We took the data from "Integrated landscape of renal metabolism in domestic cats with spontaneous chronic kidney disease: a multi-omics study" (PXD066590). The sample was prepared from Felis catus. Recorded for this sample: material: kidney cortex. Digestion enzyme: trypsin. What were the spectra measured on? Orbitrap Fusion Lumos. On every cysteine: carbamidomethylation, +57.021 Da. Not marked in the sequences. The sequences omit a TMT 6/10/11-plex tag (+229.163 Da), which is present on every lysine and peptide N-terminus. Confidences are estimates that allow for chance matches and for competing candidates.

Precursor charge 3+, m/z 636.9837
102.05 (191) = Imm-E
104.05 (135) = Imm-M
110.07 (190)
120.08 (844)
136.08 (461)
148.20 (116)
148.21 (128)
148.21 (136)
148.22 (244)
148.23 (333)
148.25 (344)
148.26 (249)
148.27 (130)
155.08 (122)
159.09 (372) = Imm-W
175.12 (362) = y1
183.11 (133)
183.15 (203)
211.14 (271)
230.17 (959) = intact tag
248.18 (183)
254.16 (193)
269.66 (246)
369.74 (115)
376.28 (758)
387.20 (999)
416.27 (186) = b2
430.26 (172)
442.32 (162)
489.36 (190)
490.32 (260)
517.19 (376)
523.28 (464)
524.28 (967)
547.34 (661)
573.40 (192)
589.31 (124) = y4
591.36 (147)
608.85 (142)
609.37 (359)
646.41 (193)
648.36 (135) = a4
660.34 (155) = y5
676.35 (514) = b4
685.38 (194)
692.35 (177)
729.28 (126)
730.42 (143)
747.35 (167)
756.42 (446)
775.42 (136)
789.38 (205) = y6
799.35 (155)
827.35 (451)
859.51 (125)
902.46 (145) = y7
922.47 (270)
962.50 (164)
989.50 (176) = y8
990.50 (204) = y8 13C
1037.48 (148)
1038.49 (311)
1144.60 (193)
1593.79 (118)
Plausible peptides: {"SVMEPM[Oxidation]SLEAWLDR": 0.85, "SVM[Oxidation]EPMSLEAWLDR": 0.05}
The doubt is over which residue is modified.
Molecular formula: C80[13C]4H134N19[15N]O26S2 | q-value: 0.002 | Precursor neutral mass: 1907.929 Da